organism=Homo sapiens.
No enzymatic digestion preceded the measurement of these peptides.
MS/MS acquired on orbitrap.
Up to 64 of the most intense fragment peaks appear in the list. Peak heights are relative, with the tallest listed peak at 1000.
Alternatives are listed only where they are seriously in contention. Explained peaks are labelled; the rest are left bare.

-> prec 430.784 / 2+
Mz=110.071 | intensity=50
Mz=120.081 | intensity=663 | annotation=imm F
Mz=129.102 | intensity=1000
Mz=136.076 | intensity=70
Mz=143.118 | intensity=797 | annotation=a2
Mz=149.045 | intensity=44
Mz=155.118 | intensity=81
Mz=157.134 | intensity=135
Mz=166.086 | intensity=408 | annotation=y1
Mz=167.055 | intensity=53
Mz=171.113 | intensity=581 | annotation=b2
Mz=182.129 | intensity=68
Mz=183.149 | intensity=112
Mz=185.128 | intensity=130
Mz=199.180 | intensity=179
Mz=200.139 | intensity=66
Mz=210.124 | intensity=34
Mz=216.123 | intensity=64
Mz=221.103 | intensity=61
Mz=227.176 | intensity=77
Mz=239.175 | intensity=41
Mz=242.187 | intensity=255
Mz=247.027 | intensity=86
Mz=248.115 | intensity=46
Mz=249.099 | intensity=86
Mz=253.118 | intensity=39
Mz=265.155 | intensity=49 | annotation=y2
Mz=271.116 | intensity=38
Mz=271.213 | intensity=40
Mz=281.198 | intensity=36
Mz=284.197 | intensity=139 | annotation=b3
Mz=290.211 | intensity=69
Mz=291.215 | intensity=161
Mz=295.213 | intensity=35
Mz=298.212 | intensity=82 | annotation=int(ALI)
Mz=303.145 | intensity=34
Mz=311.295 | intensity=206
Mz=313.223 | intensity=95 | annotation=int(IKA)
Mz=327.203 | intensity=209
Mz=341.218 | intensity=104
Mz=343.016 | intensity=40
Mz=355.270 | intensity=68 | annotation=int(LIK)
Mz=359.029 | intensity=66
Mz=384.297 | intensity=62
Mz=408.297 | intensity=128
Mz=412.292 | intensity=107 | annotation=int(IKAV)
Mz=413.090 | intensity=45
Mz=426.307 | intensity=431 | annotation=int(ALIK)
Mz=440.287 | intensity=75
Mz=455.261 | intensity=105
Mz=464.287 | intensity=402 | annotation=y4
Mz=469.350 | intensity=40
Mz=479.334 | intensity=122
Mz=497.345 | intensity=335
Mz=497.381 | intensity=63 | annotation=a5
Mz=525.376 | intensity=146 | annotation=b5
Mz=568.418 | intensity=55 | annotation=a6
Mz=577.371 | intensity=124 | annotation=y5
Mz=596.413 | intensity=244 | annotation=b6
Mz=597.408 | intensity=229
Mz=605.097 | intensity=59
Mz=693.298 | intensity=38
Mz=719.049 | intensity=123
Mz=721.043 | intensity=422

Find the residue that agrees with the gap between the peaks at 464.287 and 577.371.
They sit 113.084 apart, and that matches leucine or isoleucine (L/I) (residue mass 113.084).

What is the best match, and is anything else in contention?
VALIKAVF
Assignment confidence: 0.99

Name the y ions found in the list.
y1, y2, y4 and y5.